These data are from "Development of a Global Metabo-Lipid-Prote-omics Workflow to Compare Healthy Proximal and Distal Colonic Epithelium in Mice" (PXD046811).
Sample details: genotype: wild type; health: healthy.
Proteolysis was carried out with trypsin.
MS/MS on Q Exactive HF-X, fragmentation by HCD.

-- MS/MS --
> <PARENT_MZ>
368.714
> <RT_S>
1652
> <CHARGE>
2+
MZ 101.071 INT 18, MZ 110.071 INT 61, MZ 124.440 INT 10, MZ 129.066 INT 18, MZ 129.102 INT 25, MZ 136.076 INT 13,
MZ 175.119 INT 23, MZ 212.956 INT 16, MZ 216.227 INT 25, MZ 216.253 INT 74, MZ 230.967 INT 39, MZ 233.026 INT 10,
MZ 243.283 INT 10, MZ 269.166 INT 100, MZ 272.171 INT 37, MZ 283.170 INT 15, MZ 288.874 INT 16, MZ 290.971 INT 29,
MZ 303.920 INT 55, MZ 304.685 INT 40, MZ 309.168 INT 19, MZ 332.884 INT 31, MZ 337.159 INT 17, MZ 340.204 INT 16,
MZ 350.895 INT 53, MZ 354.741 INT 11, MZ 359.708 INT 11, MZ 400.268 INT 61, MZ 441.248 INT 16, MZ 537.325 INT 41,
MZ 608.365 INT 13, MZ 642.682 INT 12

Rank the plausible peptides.
GAAHKPR [near certain]

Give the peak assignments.
- a2, 101.071
- imm. H, 110.071
- b2, 129.066
- y1, 175.119
- y4++, 269.166
- y2, 272.171
- y5++, 304.685
- a4, 309.168
- b4, 337.159
- y6++, 340.204
- p-H2O++, 359.708
- y3, 400.268
- y4, 537.325
- y5, 608.365

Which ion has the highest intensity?
m/z 269.166 = y4++; the last 4 residues (HKPR), charge 2+.

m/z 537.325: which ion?
The signal at m/z 537.325 is annotated y4: the last 4 residues (HKPR), charge 1+.